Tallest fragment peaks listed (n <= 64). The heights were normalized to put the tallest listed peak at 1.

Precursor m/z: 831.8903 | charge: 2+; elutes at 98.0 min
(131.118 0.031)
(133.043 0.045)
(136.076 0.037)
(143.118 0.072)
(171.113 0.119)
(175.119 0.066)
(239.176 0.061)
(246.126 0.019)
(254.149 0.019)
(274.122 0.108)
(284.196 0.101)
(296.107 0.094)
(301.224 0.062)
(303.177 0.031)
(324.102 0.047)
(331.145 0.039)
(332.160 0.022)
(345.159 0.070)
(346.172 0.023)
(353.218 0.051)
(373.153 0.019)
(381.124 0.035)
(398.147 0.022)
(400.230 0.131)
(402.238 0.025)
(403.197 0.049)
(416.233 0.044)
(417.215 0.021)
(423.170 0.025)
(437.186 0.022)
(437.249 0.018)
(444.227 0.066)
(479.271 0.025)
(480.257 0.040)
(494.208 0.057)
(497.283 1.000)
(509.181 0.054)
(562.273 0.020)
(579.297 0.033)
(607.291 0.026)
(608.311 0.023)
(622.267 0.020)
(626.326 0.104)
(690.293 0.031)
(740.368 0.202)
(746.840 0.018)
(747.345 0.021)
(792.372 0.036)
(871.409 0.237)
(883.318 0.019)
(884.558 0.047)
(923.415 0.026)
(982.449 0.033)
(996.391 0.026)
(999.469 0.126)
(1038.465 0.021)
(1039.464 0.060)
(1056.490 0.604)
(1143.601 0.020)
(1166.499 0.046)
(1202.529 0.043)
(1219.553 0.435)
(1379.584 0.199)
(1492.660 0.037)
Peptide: VALC(cam)YGQMNEPPGAR (secure)
Theoretical neutral mass: 1661.7654 Da
Explained intensity: 87%
Bond coverage: 12 of 14
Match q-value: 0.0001
Measured neutral mass: 1661.766 Da
Residues whose order the peaks leave open: V1-A2, G13-A14
Fragment ions:
y5: 497.283
y10: 1056.490
y11: 1219.553
y8: 871.409
y7: 740.368
y12: 1379.584
y4: 400.230
y9: 999.469
b2: 171.113
int LC(cam): 274.122
y6: 626.326
b3: 284.196
int C(cam)Y-CO: 296.107
a2: 143.118
int ALC(cam): 345.159
y1: 175.119
b4: 444.227
y10-NH3: 1039.464
int LC(cam)YG: 494.208
int C(cam)YGQ: 509.181
int C(cam)Y: 324.102
b10: 1166.499
imm C(cam): 133.043
a4: 416.233
y11-NH3: 1202.529
y5-NH3: 480.257
imm Y: 136.076
y13: 1492.660
b7: 792.372
int C(cam)YG: 381.124
a5: 579.297
y9-NH3: 982.449
y3: 303.177
y12++: 690.293
b5: 607.291
b8: 923.415
y6-H2O: 608.311
int LC(cam)Y: 437.186
y13++ iso1: 747.345
int LC(cam)-CO: 246.126
y13++: 746.840

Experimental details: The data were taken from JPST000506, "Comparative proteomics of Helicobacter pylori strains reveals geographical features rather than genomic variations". Experimental condition: organism: Helicobacter pylori. Digestion was done with trypsin.